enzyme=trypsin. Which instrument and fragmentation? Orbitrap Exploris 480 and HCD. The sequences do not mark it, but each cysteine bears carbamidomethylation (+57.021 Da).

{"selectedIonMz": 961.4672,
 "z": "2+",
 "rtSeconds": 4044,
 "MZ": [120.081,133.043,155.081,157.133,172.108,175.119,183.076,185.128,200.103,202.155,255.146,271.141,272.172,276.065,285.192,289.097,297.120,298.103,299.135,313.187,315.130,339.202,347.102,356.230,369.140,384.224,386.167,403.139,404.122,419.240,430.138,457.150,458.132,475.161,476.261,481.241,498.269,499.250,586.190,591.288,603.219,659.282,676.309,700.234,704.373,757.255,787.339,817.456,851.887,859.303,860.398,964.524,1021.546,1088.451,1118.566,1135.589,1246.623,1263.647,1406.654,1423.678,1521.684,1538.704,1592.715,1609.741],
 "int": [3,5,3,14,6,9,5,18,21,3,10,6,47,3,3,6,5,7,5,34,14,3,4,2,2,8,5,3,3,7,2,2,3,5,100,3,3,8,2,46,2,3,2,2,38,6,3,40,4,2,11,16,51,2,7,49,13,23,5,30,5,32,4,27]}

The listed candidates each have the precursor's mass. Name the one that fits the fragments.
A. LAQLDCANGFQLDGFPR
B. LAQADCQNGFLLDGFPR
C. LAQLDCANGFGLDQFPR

B. Ion types: b and y; matched: 9 for A, 20 for B and 6 for C.

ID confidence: 0.99
Peak labels: 120.081 is Imm-F, 133.043 is Imm-C(cam), 157.133 is a2, 172.108 is int. AQ-CO, 175.119 is y1, 185.128 is b2, 200.103 is int. AQ, 255.146 is y2-NH3, 271.141 is int. AQA, 272.172 is y2, 276.065 is int. DC, 285.192 is a3, 289.097 is int. CQ, 313.187 is b3, 315.130 is int. QAD, 347.102 is int. ADC, 356.230 is a4, 384.224 is b4, 386.167 is int. AQAD, 403.139 is int. CQN, 404.122 is int. DCQ, 419.240 is y3, 475.161 is int. QADC, 476.261 is y4, 481.241 is b5-H2O, 499.250 is b5, 591.288 is y5, 659.282 is b6, 704.373 is y6, 787.339 is b7, 817.456 is y7, 860.398 is y15-H2O^2, 964.524 is y8, 1021.546 is y9, 1088.451 is b10-NH3, 1118.566 is y10-NH3, 1135.589 is y10, 1246.623 is y11-NH3, 1263.647 is y11, 1406.654 is y12-NH3, 1423.678 is y12, 1521.684 is y13-NH3, 1538.704 is y13, 1592.715 is y14-NH3, 1609.741 is y14